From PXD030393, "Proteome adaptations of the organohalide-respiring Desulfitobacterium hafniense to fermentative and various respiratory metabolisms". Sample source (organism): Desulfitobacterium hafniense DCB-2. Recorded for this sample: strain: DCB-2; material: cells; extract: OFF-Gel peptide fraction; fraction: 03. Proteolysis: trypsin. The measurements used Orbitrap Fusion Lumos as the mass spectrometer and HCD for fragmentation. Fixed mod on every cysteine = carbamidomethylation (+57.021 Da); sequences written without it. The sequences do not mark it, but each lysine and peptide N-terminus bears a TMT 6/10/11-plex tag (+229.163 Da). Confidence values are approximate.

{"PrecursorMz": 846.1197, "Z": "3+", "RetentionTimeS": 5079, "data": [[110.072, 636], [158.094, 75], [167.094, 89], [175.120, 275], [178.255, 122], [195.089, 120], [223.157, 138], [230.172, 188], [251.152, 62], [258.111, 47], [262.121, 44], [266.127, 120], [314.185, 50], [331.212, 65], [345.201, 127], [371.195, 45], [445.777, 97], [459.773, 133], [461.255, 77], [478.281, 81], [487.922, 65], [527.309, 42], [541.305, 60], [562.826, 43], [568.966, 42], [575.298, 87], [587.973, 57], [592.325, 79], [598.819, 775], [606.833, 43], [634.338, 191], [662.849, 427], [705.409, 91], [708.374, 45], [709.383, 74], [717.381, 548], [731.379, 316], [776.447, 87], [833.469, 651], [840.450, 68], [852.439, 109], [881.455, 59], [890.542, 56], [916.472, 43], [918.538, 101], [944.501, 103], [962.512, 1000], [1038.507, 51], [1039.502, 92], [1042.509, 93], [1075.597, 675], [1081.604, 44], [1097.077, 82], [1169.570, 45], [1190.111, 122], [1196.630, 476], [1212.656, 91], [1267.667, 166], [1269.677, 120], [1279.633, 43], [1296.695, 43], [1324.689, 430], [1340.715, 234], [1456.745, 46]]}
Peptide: DKSEYDAGHIEGALNFGVR
Assignment confidence: 0.99
Next best: none in contention
Modifications: only the fixed ones
Formula: C106[13C]8H176N28[15N]2O35
Monoisotopic mass: 2535.3123 Da
Error: +9.8 ppm
Explained intensity: 83%
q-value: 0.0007
Source protein: Rhodanese domain protein (Dhaf_1513, B8FP40)
Residues: 212-230
Organism: Desulfitobacterium hafniense
Observed mass: 2535.337 Da
Residues whose order the peaks leave open: K2-E4, G17-V18
What each peak is: 175.120 is y1 | 331.212 is y3 | 478.281 is y4 | 592.325 is y5 | 705.409 is y6 | 776.447 is y7 | 833.469 is y8 | 962.512 is y9 | 1075.597 is y10 | 1212.656 is y11 | 606.833 is y11++ | 1269.677 is y12 | 1340.715 is y13 | 345.201 is b1 | 918.538 is b4 | 459.773 is b4++ | 1081.604 is b5 | 541.305 is b5++ | 1196.630 is b6 | 598.819 is b6++ | 1267.667 is b7 | 634.338 is b7++ | 1324.689 is b8 | 662.849 is b8++ | 731.379 is b9++ | 852.439 is b11++ | 916.472 is b13++ | 158.094 is y1-NH3 | 314.185 is y3-NH3 | 461.255 is y4-NH3 | 575.298 is y5-NH3 | 944.501 is y9-H2O | 890.542 is a4 | 1296.695 is a8 | 840.450 is prec-NH3+++ | 167.094 is GH-CO internal | 195.089 is GH internal | 223.157 is HI-CO internal | 251.152 is HI internal | 258.111 is EGA internal | 262.121 is NF internal | 266.127 is AGH internal | 371.195 is IEGA internal | 110.072 is imm(H) | 230.172 is tag ion